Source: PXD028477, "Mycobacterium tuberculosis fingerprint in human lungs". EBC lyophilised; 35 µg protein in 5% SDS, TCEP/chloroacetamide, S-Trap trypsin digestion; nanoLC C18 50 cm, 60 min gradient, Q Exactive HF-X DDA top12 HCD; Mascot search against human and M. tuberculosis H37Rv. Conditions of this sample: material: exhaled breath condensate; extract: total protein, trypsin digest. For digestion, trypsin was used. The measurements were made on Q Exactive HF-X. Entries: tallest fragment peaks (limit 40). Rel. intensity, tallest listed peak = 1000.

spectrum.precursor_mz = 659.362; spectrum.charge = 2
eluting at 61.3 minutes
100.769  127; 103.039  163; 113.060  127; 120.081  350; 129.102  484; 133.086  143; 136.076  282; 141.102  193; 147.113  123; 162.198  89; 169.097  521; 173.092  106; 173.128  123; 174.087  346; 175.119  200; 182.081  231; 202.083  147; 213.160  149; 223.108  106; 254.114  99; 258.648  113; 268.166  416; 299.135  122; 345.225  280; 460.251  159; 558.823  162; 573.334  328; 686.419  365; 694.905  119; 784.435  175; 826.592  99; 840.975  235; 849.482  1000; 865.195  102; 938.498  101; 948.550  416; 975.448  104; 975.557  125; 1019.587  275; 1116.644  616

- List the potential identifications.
  NSPAVYLLDGLR, 99%

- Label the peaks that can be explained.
  175.12 -> y1; 345.23 -> y3; 460.25 -> y4; 573.33 -> y5; 686.42 -> y6; 849.48 -> y7; 948.55 -> y8; 1019.59 -> y9; 1116.64 -> y10; 558.82 -> y10^2; 202.08 -> b2; 299.14 -> b3; 174.09 -> a2; 141.10 -> PA-CO internal; 169.10 -> PA internal; 268.17 -> PAV internal; 136.08 -> Y immonium